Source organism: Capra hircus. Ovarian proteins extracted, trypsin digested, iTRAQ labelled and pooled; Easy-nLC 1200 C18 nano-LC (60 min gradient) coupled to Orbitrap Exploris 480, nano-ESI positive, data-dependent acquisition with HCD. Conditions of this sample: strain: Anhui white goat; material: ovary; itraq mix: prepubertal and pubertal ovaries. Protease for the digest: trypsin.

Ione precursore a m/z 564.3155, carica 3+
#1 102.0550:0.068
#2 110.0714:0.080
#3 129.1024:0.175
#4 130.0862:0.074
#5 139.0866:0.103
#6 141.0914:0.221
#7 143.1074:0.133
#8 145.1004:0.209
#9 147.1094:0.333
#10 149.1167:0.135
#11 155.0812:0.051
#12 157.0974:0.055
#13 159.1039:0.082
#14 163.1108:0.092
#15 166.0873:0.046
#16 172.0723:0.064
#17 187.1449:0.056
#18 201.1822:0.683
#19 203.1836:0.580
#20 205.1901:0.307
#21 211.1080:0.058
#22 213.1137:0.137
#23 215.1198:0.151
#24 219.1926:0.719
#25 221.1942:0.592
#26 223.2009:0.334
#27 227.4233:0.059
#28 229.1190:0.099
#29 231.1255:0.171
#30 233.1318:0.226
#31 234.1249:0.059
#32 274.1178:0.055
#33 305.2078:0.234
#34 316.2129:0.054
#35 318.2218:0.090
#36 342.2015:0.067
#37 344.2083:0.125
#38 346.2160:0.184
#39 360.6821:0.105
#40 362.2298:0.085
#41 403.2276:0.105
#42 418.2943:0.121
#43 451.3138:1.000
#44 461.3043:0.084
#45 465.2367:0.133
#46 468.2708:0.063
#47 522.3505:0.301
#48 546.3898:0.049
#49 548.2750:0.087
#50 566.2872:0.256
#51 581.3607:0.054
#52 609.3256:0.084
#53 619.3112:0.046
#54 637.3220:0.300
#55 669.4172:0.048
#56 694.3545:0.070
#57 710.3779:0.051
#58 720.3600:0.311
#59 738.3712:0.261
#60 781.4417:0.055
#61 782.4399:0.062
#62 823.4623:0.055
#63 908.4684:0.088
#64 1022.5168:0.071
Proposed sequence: [iTRAQ8plex]-GCTATLGNFAK[iTRAQ8plex]
Probability correct: 0.99
Modified residues: an iTRAQ 8-plex tag on the N-terminus and an iTRAQ 8-plex tag on K11
Elemental formula: C60[13C]14H123N19[15N]2O21S
Monoisotopic mass: 1689.9333 Da
Error: -5.1 ppm
Explained intensity: 31%
Labelled peaks: 451.3138 is y1; 720.3600 is b5-H2O; 522.3505 is y2; 637.3220 is b4; 738.3712 is b5; 566.2872 is b3; 305.2078 is tag ion; 465.2367 is b2; 908.4684 is b7; 548.2750 is b3-H2O; 362.2298 is b1; 609.3256 is a4; 1022.5168 is b8; 823.4623 is y5-NH3; 710.3779 is a5; 669.4172 is y3; 619.3112 is b4-H2O